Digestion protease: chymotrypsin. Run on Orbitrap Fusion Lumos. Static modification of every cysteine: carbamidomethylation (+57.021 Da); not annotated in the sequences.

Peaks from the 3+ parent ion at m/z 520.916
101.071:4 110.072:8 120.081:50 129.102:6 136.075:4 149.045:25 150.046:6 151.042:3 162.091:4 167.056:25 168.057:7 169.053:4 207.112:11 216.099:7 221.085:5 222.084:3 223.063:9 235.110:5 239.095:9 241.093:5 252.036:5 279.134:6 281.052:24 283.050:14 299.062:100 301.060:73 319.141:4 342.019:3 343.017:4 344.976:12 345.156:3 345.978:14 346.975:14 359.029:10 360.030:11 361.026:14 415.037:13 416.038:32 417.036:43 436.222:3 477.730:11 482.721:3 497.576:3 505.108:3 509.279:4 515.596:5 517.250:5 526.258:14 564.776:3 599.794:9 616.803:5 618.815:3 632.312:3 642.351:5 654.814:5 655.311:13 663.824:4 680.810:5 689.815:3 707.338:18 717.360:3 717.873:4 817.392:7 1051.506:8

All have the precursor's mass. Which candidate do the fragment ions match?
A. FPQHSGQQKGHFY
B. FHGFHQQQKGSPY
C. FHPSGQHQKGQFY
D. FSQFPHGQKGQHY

Answer: D
Number of matched b and y ions: 4 for A, 2 for B, 3 for C and 10 for D.

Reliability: confident, 99%
Marked peaks: 319.141: y2 +HY | 632.312: y5 +KGQ | 817.392: y7 +GQ | 477.730: y8^2+ +H | 1051.506: y9 +P | 526.258: y9^2+ | 599.794: y10^2+ +F | 663.824: y11^2+ +Q | 707.338: y12^2+ +S | 235.110: b2 +FS | 655.311: y11-NH3^2+ | 345.156: b3-H2O | 207.112: a2 | 101.071: immonium Q | 110.072: immonium H | 120.081: immonium F | 136.075: immonium Y